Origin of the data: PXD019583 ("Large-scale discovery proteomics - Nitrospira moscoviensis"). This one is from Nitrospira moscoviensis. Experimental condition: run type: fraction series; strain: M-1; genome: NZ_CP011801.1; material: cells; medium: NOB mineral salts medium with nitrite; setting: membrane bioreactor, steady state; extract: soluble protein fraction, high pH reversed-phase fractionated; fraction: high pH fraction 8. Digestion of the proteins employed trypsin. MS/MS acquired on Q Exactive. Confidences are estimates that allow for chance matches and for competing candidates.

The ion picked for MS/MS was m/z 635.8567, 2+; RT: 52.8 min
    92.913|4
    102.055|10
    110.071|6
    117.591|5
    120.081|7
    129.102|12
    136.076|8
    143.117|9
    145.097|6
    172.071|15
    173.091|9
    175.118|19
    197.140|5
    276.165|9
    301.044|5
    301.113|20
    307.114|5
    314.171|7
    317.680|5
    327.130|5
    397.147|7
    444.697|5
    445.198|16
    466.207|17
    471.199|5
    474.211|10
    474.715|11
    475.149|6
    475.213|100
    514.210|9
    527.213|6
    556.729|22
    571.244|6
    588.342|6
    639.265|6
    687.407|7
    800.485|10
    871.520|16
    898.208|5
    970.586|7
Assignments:
ion	m/z
y1	175.118
y5	588.342
y6	687.407
y7	800.485
y8	871.520
y9	970.586
b2	172.071
b3	301.113
imm E	102.055
What it could be:
1. NGEVALVVNTVR - secure
Precursor mass error: -4.1 ppm
Explained intensity: 25%
Cleavages seen: 7 of 11
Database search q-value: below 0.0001
Protein: Carbamoyl phosphate synthase large chain (carB, A0A0K2GFT3)
Location: 1017-1028
Neutral mass: 1269.699 Da